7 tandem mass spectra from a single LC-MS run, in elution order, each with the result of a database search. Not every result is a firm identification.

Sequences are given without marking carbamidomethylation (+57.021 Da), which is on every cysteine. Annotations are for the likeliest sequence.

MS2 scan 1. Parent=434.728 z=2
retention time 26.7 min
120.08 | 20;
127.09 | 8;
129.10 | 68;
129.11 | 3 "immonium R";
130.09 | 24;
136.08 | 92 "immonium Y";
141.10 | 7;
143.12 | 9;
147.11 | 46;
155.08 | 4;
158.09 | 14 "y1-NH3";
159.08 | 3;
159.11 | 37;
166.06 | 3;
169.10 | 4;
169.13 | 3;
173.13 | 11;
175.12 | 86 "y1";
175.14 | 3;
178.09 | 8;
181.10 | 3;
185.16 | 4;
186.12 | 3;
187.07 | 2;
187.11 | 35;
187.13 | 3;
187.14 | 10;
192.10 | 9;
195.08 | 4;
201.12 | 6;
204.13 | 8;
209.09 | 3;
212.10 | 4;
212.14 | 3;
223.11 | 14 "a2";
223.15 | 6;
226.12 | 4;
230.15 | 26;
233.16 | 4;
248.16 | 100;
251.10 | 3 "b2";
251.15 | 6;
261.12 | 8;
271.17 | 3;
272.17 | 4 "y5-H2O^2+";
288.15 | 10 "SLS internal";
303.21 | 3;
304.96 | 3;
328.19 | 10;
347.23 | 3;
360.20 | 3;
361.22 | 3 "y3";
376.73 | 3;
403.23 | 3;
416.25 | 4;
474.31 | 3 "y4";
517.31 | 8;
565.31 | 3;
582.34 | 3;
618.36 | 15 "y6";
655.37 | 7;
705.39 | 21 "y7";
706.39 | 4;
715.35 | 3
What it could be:
- YSGSLSVR: 90%

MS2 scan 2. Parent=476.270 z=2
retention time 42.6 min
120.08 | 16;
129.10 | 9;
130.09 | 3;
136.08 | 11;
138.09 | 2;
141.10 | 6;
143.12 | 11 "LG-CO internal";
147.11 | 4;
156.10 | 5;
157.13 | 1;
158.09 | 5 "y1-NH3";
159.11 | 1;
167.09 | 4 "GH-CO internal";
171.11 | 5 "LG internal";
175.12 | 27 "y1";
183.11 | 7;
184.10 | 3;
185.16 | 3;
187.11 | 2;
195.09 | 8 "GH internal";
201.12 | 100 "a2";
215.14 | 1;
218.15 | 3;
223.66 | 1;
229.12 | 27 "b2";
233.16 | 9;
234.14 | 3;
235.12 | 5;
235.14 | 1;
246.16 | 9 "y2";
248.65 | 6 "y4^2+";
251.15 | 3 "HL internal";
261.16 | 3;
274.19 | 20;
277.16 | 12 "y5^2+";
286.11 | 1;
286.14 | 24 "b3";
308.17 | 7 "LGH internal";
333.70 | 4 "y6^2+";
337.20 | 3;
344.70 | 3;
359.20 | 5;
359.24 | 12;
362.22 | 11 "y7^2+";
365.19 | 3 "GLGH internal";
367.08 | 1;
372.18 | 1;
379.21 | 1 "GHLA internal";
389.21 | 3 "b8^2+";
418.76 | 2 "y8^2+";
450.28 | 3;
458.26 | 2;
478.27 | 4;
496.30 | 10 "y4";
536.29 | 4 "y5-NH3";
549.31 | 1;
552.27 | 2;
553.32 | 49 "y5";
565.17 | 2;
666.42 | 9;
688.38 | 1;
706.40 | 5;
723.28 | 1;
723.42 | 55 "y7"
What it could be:
- DLGLGHLAR: 99%

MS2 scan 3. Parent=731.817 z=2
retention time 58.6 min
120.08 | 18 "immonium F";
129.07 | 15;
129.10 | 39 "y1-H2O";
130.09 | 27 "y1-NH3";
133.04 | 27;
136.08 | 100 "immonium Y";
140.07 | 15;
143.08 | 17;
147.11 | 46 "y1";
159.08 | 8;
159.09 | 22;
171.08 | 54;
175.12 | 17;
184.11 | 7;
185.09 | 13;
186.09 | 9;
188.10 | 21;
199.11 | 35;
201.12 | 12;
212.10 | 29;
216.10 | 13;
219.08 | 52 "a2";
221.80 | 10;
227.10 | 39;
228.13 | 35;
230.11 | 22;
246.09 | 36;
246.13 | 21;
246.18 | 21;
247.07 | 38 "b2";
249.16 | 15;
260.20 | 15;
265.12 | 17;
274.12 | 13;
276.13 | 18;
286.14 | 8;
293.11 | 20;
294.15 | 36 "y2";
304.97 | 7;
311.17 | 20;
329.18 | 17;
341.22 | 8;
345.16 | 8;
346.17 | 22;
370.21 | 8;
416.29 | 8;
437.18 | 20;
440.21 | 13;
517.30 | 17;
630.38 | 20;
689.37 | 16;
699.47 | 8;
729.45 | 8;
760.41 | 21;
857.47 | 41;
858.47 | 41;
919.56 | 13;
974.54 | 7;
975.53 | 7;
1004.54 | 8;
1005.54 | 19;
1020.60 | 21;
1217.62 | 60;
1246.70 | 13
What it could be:
- DMYEQFQNIM(ox)K: 90%

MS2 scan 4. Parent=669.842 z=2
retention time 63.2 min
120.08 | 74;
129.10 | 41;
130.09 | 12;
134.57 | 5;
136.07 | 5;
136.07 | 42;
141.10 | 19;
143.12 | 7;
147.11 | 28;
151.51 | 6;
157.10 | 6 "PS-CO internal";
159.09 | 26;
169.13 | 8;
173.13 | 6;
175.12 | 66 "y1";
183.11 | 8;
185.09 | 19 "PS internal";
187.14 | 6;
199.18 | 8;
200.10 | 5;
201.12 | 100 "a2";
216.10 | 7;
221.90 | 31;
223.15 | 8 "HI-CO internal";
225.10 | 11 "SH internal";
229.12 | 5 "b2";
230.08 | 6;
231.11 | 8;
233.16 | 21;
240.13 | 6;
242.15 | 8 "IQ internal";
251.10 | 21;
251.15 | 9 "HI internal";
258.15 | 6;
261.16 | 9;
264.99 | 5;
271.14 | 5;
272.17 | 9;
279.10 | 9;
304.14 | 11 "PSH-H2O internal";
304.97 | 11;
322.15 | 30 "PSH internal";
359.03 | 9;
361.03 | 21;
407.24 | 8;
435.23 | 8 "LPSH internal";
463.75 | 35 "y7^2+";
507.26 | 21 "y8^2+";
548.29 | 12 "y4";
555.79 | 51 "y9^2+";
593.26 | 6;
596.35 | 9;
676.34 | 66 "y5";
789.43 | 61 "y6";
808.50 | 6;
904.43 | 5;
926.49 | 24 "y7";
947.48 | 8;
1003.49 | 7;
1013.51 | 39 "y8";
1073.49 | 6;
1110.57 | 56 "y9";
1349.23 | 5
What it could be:
- DLPSHIQEMLR: 99%

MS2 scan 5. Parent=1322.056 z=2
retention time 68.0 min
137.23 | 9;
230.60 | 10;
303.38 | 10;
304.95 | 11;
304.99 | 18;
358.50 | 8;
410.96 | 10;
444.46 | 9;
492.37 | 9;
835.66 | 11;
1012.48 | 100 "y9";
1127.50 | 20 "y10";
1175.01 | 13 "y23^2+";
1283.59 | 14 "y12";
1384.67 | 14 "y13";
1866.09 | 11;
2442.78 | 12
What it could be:
- YMPGSAGM(ox)DTTMTGVDPFTGNSAYR: 35%
- YMPGSAGMDTTM(ox)TGVDPFTGNSAYR: 25%
The peaks do not settle the modification site.

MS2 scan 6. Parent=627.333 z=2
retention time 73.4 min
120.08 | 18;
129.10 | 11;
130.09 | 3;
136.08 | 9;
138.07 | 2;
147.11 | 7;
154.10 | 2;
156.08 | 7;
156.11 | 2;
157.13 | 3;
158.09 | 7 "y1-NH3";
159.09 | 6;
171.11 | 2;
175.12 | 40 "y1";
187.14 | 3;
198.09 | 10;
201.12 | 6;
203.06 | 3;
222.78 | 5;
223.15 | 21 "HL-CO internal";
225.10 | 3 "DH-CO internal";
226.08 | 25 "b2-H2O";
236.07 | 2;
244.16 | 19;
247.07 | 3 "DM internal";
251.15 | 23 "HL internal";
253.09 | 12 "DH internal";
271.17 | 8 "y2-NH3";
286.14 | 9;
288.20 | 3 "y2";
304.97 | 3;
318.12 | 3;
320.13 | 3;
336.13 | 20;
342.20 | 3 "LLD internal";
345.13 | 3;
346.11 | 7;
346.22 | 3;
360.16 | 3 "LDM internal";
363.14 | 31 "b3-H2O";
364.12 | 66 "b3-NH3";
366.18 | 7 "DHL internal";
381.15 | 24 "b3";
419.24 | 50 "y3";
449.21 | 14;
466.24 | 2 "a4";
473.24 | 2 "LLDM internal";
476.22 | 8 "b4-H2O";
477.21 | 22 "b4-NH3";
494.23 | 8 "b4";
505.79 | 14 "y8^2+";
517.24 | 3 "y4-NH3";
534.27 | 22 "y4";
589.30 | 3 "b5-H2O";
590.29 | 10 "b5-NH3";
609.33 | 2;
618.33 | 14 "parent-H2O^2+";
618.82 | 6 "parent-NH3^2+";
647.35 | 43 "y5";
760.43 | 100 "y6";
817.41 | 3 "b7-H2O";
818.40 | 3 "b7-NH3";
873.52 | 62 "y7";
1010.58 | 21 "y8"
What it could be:
- QDHLLLDMLR: 99%

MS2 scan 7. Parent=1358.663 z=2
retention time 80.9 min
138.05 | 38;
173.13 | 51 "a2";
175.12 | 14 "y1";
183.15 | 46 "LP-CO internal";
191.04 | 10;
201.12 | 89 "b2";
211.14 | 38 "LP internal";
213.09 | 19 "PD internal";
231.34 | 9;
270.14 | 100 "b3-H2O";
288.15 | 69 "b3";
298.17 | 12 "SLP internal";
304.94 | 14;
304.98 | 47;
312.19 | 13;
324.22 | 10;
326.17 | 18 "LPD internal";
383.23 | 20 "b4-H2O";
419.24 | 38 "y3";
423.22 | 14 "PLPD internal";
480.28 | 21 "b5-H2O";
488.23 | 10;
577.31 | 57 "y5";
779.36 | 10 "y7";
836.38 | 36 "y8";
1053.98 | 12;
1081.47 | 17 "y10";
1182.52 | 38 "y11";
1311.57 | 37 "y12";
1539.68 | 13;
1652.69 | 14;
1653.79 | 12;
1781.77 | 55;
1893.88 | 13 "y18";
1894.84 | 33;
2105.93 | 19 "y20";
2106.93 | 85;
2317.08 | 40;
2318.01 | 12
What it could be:
- TVSLPLPDLGANNLETNMGSDASPFR: 90%

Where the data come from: The sample under study is from Mus musculus. Lysis in urea/thiourea/SDS buffer, DTT reduction, IAM alkylation, trypsin digestion; high-pH reversed-phase fractionation into five fractions; Ultimate 3000 nanoLC with Q Exactive HF data-dependent MS/MS. Recorded for this sample: material: male germ cells; fraction: fraction 3. The digesting enzyme was trypsin. MS/MS on Q Exactive HF, fragmentation by HCD.